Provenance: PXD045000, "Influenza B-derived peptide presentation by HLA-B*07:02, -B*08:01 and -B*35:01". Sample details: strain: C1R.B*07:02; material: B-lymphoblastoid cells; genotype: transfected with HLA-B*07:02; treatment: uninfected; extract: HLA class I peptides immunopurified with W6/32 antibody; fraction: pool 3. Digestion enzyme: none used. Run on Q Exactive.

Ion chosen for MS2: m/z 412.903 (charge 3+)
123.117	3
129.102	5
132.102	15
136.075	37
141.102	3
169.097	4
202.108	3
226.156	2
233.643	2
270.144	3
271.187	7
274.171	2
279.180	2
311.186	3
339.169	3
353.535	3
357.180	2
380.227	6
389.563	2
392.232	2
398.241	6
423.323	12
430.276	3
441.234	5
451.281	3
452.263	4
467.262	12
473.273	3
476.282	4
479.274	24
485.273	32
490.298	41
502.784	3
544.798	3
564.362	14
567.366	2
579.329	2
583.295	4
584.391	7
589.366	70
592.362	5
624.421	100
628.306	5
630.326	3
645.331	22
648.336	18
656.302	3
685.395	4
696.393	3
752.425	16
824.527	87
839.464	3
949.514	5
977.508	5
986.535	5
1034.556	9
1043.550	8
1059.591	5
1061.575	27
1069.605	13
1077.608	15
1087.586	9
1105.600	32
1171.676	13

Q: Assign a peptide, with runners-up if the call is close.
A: KPATSYVRTTI (high)

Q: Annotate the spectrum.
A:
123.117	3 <n/a>
129.102	5 <n/a>
132.102	15 <y1>
136.075	37 <Imm-Y>
141.102	3 <internal PA-CO>
169.097	4 <internal PA>
202.108	3 <n/a>
226.156	2 <b2>
233.643	2 <n/a>
270.144	3 <internal PAT>
271.187	7 <n/a>
274.171	2 <n/a>
279.180	2 <b3-H2O>
311.186	3 <n/a>
339.169	3 <n/a>
353.535	3 <n/a>
357.180	2 <internal PATS>
380.227	6 <b4-H2O>
389.563	2 <n/a>
392.232	2 <n/a>
398.241	6 <b4>
423.323	12 <n/a>
430.276	3 <n/a>
441.234	5 <n/a>
451.281	3 <n/a>
452.263	4 <b8 2+>
467.262	12 <b5-H2O>
473.273	3 <y4-NH3>
476.282	4 <n/a>
479.274	24 <n/a>
485.273	32 <b5>
490.298	41 <y4>
502.784	3 <b9 2+>
544.798	3 <b10-NH3 2+>
564.362	14 <n/a>
567.366	2 <n/a>
579.329	2 <n/a>
583.295	4 <n/a>
584.391	7 <n/a>
589.366	70 <y5>
592.362	5 <n/a>
624.421	100 <n/a>
628.306	5 <n/a>
630.326	3 <b6-H2O>
645.331	22 <n/a>
648.336	18 <b6>
656.302	3 <n/a>
685.395	4 <n/a>
696.393	3 <n/a>
752.425	16 <y6>
824.527	87 <n/a>
839.464	3 <y7>
949.514	5 <n/a>
977.508	5 <n/a>
986.535	5 <b9-H2O>
1034.556	9 <n/a>
1043.550	8 <n/a>
1059.591	5 <n/a>
1061.575	27 <n/a>
1069.605	13 <n/a>
1077.608	15 <a10>
1087.586	9 <b10-H2O>
1105.600	32 <b10>
1171.676	13 <n/a>

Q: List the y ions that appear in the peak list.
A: y1, y4, y5, y6 and y7.

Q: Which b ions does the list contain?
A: b2, b4, b5, b6, b8, b9 and b10.

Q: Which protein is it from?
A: Large ribosomal subunit protein eL28 (RPL28, P46779), residues 72 to 82.

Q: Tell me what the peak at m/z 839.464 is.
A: mz=839.464; ion=y7; description=the last 7 residues (SYVRTTI), charge 1+